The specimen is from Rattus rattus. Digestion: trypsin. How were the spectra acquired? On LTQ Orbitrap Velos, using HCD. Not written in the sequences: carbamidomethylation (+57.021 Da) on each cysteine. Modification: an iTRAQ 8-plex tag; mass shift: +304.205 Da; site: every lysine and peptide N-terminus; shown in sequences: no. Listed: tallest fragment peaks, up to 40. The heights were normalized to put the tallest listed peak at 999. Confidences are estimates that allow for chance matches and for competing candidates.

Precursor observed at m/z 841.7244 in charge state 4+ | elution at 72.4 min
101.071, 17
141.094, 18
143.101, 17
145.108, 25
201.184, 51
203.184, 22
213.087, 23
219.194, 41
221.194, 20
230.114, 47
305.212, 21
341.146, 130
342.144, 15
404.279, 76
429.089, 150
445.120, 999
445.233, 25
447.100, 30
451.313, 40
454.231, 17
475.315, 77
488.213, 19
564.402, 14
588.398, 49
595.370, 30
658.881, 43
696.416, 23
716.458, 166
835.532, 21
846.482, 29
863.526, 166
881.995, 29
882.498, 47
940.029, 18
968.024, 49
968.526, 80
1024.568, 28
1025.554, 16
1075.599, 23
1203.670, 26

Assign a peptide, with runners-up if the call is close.
VALQFPDQLLGDAGAVAARLEEVTGSK
Estimated confidence: 99%

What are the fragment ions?
y1 at 451.313, y3 at 595.370, y4 at 696.416, y14^2 at 846.482, y15^2 at 881.995, y17^2 at 968.024, y18^2 at 1024.568, b1 at 404.279, b2 at 475.315, b3 at 588.398, b4 at 716.458, b5 at 863.526, b7 at 1075.599, b8 at 1203.670, a5 at 835.532, int PDQ at 341.146, int PDQL at 454.231, int QFPD at 488.213, Imm-Q at 101.071, cleaved tag at 305.212, int PDQ M+1 at 342.144, y15^2 M+1 at 882.498, y17^2 M+1 at 968.526

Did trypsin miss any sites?
1, on the C-terminal side of R19.